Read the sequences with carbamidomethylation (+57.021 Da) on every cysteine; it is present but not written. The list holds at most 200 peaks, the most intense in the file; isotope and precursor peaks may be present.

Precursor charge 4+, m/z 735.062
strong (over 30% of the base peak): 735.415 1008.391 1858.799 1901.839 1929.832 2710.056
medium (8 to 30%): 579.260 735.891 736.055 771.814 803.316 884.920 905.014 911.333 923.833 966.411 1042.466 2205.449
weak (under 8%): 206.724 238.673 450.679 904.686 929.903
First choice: IIESFRDWGRDCYCAPGCDNTCGK
Est. probability: 60%
Ion assignments:
| m/z | ion |
|---|---|
| 579.260 | y_5 |
| 911.333 | y_8 |
| 1008.391 | y_9 |
| 1858.799 | b_14 |
| 929.903 | b_14^2+ |
| 1929.832 | b_15 |
| 1042.466 | b_17^2+ |
| 1901.839 | a_15 |

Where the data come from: Organism of origin: Salmonella enterica subsp. enterica serovar Typhimurium str. 14028S. Sample details: strain: 14028s (NCTC 12023); genotype: wild type; material: whole cell lysate; treatment: growth temperature 20 °C; medium: LB medium. Digestion protease: trypsin. Analysis was carried out on Q Exactive.